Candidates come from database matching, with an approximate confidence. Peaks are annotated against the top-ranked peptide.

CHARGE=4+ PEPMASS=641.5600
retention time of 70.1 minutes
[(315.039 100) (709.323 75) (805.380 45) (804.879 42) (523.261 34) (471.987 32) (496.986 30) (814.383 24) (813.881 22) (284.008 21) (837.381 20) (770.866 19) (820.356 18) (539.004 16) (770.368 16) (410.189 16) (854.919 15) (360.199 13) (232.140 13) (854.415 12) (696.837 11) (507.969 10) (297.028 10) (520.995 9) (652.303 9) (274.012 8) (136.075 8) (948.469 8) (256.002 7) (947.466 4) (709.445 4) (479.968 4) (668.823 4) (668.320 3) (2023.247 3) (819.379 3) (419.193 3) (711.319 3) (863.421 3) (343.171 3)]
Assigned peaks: y2 at 232.140; y3 at 360.199; y4 at 523.261; y5 at 652.303; y6 at 709.323; y7 at 837.381; y7++ at 419.193; b9 at 947.466; b12++ at 668.320; b13++ at 696.837; b14++ at 770.368; b15++ at 813.881; b16++ at 863.421; y3-NH3 at 343.171; y7-H2O at 819.379; y7-NH3 at 820.356; y7-H2O++ at 410.189; b15-H2O++ at 804.879; b15-NH3++ at 805.380; b16-H2O++ at 854.415; imm. Y at 136.075; b12++ 13C at 668.823; b14++ 13C at 770.866; b15++ 13C at 814.383; b16-H2O++ 13C at 854.919; b9 13C at 948.469
Peptide call: SSQTVAVHHPQYGFSVQGEYQGR with an M+1 precursor
ID confidence: 90%
Modified residues: none; Chemical formula: C112H164N34O36; Theoretical neutral mass: 2561.2047 Da; Bond coverage: 11 of 22; Measured neutral mass: 2562.211 Da (M+1 peak)

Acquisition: organism=Homo sapiens. Proteins were cut into peptides with trypsin. Fragmented using HCD.